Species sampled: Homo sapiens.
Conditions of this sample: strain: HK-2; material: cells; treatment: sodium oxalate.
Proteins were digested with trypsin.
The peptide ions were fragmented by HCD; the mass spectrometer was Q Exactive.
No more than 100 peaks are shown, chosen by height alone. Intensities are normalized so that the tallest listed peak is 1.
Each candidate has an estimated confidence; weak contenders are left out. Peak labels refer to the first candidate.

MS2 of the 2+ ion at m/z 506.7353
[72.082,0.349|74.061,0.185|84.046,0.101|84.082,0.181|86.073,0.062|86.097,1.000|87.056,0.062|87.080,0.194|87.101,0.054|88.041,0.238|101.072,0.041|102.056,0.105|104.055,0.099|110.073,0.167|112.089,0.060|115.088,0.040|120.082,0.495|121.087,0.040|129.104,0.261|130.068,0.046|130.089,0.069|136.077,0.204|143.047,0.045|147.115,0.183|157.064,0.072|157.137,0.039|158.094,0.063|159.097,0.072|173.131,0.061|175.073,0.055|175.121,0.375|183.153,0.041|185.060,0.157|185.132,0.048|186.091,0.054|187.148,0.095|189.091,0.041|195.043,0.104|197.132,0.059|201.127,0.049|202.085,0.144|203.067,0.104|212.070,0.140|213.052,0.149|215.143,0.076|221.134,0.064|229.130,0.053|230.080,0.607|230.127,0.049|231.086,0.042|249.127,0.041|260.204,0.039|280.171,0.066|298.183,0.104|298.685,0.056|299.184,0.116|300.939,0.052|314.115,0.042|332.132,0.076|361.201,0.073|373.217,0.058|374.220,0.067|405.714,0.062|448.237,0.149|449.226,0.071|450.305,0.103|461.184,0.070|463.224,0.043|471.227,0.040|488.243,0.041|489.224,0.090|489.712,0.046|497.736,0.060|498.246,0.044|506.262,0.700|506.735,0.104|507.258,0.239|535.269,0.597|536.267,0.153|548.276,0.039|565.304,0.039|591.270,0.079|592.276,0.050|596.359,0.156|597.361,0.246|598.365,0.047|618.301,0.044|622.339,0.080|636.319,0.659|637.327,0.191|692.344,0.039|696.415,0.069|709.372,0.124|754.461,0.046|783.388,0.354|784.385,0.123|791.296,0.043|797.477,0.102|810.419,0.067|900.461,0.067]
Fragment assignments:
175.121  y1
361.201  y2
448.237  y3
535.269  y4
636.319  y5
783.388  y6
230.080  b2
158.094  y1-NH3
618.301  y5-H2O
212.070  b2-H2O
213.052  b2-NH3
88.041  a1
202.085  a2
506.735  precursor²⁺
74.061  immonium T
87.056  immonium N
112.089  immonium R-NH3
120.082  immonium F
121.087  immonium F isotope
231.086  b2 isotope
536.267  y4 isotope
637.327  y5 isotope
784.385  y6 isotope
Interpretation: DNFTSSWR (0.99)
Modified residues: none | Formula: C44H61N13O15 | Precursor mass error: +14.8 ppm | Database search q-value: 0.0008 | From protein: Plectin (PLEC, Q15149) | Position in protein: 318-325 | Taxon: Homo sapiens